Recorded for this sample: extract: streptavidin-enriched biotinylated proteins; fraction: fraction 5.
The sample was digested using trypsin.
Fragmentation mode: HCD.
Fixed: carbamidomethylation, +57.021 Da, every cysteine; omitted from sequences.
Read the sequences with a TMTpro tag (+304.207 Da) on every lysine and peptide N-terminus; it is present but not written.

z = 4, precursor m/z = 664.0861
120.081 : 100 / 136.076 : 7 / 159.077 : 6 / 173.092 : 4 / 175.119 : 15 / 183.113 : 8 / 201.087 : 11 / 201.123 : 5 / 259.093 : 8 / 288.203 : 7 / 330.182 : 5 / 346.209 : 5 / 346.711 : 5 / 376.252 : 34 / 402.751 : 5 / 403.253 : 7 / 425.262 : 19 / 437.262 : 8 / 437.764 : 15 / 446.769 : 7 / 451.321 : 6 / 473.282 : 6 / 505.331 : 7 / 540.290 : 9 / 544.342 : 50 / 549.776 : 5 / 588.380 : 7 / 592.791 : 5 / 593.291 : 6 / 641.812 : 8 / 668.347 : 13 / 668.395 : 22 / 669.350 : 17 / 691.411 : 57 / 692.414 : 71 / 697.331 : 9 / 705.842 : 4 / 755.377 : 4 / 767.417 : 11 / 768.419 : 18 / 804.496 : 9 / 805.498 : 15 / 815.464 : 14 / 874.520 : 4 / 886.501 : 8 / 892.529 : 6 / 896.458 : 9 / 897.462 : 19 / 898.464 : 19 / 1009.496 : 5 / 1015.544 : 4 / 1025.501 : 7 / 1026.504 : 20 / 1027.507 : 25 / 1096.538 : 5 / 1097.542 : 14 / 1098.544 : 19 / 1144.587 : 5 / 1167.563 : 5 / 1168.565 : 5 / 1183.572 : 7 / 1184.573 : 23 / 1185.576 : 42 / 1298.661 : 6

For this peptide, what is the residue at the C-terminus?
K (lysine).

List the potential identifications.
{"TVYFAEEVQCEGNSFHK": "99%"}

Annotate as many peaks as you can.
120.081 -> immonium F; 136.076 -> immonium Y; 451.321 -> y1; 505.331 -> b2; 588.380 -> y2; 641.812 -> y8++; 668.395 -> b3; 697.331 -> y9-NH3++; 705.842 -> y9++; 755.377 -> y10++; 815.464 -> b4; 886.501 -> b5; 1015.544 -> b6; 1144.587 -> b7

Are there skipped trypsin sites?
The peptide contains none.

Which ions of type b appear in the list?
b2, b3, b4, b5, b6 and b7.

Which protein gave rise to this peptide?
Cysteine and glycine-rich protein 1 (Csrp1, P97315), residues 16 to 32.